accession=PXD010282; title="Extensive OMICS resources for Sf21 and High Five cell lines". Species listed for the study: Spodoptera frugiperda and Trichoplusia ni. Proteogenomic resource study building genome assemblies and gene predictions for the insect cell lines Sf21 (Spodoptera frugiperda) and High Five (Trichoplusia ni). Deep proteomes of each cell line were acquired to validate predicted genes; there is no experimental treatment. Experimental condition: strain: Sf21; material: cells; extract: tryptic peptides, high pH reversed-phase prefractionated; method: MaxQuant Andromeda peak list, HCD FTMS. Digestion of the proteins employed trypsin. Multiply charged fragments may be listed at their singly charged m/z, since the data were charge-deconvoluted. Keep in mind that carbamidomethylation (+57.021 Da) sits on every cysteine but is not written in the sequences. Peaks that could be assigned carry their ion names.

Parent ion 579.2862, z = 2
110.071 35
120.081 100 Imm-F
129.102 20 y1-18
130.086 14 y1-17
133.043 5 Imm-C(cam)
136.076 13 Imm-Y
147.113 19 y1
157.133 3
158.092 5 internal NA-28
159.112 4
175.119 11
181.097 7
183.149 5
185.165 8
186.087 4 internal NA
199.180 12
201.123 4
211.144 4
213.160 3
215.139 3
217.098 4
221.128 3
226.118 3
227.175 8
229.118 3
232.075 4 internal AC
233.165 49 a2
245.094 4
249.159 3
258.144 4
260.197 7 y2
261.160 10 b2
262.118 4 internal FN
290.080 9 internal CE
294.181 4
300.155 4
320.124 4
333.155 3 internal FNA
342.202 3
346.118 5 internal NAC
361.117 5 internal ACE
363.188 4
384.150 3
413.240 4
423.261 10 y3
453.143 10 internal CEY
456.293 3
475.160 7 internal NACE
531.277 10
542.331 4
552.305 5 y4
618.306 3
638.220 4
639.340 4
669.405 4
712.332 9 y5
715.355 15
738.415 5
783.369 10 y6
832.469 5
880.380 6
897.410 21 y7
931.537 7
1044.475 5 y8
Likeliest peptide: LFNACEYLK, 0.99
Modifications: only the fixed ones
Formula: C53H80N12O15S
Precursor mass error: -0.7 ppm
Matched intensity: 61%
Bonds covered: 8 of 8
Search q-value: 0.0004
Neutral mass: 1156.558 Da
Residues whose order the peaks leave open: none